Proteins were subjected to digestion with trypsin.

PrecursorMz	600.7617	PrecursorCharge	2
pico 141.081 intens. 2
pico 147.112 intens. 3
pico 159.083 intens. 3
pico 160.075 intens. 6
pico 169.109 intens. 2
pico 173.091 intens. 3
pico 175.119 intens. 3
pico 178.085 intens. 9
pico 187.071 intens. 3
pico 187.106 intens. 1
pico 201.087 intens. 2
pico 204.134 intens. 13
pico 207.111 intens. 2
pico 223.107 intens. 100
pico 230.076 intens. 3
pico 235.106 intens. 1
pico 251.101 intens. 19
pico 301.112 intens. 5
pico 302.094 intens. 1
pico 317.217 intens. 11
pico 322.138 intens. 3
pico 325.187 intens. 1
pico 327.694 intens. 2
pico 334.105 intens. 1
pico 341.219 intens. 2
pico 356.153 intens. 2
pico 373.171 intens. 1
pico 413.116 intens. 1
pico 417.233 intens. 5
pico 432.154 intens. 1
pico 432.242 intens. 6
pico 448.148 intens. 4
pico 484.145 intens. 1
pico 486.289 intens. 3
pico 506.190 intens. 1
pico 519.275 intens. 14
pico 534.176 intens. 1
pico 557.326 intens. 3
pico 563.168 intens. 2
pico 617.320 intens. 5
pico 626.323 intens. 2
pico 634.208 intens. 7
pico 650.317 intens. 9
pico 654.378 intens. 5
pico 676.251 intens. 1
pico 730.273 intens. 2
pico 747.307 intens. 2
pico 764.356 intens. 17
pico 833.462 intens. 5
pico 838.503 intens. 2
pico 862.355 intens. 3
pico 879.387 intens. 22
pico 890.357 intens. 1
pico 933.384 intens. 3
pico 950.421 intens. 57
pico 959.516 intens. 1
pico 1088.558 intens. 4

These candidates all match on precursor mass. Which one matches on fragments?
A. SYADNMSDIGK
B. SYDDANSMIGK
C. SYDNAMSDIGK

SYADNMSDIGK, labeled A. Tally of matched b and y ions: 11 for A, 5 for B and 8 for C.

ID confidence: almost certain
Matched peaks: {"a2": 223.107, "y9": 950.421, "y8": 879.387, "b2": 251.101, "y7": 764.356, "y5": 519.275, "y2": 204.134, "y3": 317.217, "y6": 650.317, "y4": 432.242, "int. ADN": 301.112, "int. DNMS": 448.148, "y8-NH3": 862.355, "b3": 322.138, "int. DN": 230.076, "y1": 147.112, "int. AD": 187.071, "int. YA-CO": 207.111, "int. MSD": 334.105, "int. ADNM": 432.154, "int. SDIG": 373.171, "int. YA": 235.106, "b5-NH3": 534.176, "y2-NH3": 187.106}